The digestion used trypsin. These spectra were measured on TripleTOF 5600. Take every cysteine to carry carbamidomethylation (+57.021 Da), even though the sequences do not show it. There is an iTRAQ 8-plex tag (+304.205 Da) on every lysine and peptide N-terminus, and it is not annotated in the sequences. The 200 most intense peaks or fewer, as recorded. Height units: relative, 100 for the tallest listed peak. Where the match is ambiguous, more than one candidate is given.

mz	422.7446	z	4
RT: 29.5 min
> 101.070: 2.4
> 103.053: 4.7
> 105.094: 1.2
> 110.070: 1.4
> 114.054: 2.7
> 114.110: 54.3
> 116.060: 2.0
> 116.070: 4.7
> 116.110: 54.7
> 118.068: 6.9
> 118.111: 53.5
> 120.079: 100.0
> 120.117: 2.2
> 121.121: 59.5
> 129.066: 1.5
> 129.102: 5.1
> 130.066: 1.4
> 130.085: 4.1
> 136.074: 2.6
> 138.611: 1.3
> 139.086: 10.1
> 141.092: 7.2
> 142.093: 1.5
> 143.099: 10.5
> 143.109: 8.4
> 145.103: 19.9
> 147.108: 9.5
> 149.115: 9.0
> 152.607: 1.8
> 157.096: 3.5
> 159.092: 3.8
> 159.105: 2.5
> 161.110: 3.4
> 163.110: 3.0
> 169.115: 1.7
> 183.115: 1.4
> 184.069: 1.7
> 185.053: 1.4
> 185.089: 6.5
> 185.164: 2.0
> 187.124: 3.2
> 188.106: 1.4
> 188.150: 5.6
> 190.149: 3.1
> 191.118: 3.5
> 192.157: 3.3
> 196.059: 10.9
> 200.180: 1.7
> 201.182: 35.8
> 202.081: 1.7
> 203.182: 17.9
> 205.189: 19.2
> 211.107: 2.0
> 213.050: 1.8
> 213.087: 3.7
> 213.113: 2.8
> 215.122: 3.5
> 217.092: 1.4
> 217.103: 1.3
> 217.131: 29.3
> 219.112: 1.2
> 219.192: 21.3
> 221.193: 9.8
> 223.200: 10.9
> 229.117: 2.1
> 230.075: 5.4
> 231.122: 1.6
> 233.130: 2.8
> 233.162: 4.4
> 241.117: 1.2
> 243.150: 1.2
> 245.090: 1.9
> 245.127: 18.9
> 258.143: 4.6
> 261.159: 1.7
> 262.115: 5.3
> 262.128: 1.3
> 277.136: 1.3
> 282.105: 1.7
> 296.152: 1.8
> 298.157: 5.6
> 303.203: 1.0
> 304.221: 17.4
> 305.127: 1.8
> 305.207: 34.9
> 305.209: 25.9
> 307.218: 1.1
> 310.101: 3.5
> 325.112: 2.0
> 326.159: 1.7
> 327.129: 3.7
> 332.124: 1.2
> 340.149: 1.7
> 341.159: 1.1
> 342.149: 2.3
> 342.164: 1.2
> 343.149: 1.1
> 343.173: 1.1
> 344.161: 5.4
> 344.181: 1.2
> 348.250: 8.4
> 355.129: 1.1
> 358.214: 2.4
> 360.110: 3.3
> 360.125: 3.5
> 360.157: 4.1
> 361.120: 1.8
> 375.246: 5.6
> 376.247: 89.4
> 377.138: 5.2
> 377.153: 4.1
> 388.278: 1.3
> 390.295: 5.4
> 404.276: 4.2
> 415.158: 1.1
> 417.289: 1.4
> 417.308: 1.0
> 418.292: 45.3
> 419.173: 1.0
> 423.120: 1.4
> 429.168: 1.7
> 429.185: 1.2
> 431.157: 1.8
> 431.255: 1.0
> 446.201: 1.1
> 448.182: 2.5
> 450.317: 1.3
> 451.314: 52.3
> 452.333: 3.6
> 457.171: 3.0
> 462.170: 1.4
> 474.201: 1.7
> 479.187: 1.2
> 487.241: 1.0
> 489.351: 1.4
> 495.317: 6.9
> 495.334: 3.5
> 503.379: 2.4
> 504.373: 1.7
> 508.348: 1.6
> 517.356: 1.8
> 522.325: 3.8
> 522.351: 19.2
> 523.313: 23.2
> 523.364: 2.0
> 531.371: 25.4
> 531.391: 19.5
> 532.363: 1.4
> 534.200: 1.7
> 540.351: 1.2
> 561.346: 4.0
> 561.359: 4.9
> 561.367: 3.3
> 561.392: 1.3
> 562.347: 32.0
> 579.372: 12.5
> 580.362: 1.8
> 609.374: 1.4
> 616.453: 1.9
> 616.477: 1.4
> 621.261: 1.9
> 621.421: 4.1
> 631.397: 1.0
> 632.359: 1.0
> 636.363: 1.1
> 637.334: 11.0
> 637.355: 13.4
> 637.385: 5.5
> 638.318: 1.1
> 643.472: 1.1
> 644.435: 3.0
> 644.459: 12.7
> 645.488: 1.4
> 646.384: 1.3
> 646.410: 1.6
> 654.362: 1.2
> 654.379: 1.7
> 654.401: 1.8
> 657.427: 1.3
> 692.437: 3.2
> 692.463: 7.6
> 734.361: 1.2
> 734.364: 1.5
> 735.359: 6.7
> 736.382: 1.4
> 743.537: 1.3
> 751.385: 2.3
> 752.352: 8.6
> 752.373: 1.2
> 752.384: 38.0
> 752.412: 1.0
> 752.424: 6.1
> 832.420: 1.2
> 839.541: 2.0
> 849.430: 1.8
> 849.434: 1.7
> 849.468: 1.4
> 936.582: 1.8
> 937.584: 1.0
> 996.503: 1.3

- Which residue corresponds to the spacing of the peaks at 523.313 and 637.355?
  They sit 114.042 apart, and that matches asparagine (N) (residue mass 114.043).

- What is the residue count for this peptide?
  It contains 9 residues.

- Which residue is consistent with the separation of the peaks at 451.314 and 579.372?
  Observed 128.058, residue mass 128.059, matched to glutamine (Q).

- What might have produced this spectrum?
  AFNDPFIQK
Confidence: very high

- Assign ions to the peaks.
  - 451.31: y1
- 579.37: y2
- 692.46: y3
- 936.58: y5
- 376.25: b1
- 523.31: b2
- 637.36: b3
- 752.38: b4
- 849.43: b5
- 996.50: b6
- 561.36: y2-H2O
- 562.35: y2-NH3
- 734.36: b4-H2O
- 735.36: b4-NH3
- 348.25: a1
- 495.32: a2
- 327.13: internal NDP
- 101.07: imm Q
- 305.21: cleaved tag
- 114.11: reporter ion
- 116.11: reporter ion
- 118.11: reporter ion
- 120.12: reporter ion
- 121.12: reporter ion
- 937.58: y5 M+1

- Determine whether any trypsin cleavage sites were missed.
  Zero.